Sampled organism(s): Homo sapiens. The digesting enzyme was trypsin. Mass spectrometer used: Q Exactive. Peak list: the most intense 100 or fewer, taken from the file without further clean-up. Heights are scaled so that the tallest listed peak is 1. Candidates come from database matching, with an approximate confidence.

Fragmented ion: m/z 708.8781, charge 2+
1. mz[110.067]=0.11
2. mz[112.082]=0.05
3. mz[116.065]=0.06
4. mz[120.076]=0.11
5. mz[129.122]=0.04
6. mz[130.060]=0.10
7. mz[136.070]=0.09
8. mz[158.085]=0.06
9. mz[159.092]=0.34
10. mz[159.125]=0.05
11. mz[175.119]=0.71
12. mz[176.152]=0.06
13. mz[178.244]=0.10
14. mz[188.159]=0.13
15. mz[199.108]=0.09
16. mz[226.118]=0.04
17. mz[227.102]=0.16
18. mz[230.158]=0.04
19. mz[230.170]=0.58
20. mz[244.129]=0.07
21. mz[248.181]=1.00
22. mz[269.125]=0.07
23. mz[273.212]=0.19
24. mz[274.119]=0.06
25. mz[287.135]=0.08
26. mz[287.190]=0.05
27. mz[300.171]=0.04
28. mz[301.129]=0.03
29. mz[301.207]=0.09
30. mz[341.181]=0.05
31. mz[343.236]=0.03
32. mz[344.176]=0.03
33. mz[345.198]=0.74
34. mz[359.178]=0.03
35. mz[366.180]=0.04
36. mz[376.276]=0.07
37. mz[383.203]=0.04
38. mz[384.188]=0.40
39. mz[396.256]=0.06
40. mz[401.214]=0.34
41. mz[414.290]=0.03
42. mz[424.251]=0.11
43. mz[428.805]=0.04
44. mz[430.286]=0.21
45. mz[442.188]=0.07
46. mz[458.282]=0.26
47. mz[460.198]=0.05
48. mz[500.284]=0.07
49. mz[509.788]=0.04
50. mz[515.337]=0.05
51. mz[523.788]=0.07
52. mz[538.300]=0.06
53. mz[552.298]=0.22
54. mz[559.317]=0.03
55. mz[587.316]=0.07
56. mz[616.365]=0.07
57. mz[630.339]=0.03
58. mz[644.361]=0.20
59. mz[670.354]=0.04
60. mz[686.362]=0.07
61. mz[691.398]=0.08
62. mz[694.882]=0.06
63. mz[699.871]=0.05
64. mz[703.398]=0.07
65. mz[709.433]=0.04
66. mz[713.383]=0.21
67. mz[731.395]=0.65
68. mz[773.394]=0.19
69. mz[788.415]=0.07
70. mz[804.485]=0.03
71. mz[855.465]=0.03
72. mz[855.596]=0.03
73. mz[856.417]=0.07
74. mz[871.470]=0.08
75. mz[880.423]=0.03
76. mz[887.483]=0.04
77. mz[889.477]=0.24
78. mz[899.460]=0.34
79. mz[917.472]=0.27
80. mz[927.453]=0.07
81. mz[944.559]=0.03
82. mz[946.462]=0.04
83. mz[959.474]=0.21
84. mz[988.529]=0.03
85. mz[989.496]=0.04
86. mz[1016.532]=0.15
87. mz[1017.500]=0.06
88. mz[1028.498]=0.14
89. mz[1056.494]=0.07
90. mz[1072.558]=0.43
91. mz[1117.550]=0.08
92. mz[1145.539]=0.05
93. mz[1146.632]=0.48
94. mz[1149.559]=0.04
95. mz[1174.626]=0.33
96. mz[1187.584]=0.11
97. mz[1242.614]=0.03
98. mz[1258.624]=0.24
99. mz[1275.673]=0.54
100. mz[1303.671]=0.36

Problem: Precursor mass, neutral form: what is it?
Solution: The m/z less the proton mass (1.00728), all multiplied by 2, is 1415.742 Da.

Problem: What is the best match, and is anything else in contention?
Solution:
1) (+229.16)-DIWSWVPER - 0.99

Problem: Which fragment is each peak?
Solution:
mz,ion
175.119,y1
401.214,y3
500.284,y4
686.362,y5
773.394,y6
959.474,y7
1072.558,y8
345.198,b1
458.282,b2
644.361,b3
731.395,b4
917.472,b5
1016.532,b6
287.135,y2-17
383.203,y3-18
384.188,y3-17
713.383,b4-18
899.460,b5-18
430.286,a2
616.365,a3
703.398,a4
889.477,a5
699.871,precursor-18^2
199.108,internal PE-28
227.102,internal PE
274.119,internal WS
300.171,internal IW
442.188,internal WSW-18
460.198,internal WSW
159.092,immonium W
230.170,cleaved tag